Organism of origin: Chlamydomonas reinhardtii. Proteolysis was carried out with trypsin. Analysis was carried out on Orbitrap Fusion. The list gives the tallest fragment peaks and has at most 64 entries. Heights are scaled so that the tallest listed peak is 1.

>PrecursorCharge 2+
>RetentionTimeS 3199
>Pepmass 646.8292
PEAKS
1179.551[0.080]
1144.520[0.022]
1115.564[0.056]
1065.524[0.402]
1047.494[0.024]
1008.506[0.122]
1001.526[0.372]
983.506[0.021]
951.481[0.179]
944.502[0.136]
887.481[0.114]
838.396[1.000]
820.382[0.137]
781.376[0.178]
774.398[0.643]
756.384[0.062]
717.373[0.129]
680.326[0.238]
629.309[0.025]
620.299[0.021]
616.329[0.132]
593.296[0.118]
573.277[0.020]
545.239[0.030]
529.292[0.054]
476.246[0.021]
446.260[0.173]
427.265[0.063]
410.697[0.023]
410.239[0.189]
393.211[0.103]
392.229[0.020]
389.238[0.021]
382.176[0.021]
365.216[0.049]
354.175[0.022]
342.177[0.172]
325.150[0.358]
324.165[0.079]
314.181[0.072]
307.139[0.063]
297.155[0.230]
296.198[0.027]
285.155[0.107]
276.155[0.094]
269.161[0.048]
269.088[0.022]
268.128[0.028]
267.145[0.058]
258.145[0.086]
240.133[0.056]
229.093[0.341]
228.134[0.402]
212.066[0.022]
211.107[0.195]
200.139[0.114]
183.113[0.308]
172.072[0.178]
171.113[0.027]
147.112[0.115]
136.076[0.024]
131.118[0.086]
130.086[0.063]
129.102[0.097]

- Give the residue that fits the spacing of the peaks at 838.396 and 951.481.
  The separation is 113.085, consistent with leucine or isoleucine (L/I) at residue mass 113.084.

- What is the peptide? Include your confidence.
  LNGGLGTSM(ox)GLEK
Estimated probability: 99%

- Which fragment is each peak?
  147.11 -> y1, 276.16 -> y2, 389.24 -> y3, 446.26 -> y4, 593.30 -> y5, 680.33 -> y6, 781.38 -> y7, 838.40 -> y8, 951.48 -> y9, 476.25 -> y9++, 1008.51 -> y10, 1065.52 -> y11, 228.13 -> b2, 285.16 -> b3, 342.18 -> b4, 129.10 -> y1-H2O, 130.09 -> y1-NH3, 258.15 -> y2-H2O, 616.33 -> y6-CH4SO, 717.37 -> y7-CH4SO, 774.40 -> y8-CH4SO, 820.38 -> y8-H2O, 410.70 -> y8-H2O++, 887.48 -> y9-CH4SO, 944.50 -> y10-CH4SO, 1001.53 -> y11-CH4SO, 1115.56 -> y12-CH4SO, 211.11 -> b2-NH3, 267.15 -> b3-H2O, 268.13 -> b3-NH3, 324.17 -> b4-H2O, 325.15 -> b4-NH3, 200.14 -> a2, 314.18 -> a4, 171.11 -> GL internal, 172.07 -> NG internal, 229.09 -> NGG internal

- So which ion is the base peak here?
  At m/z 838.396 the ion is y8, which denotes the last 8 residues (GTSMGLEK), charge 1+.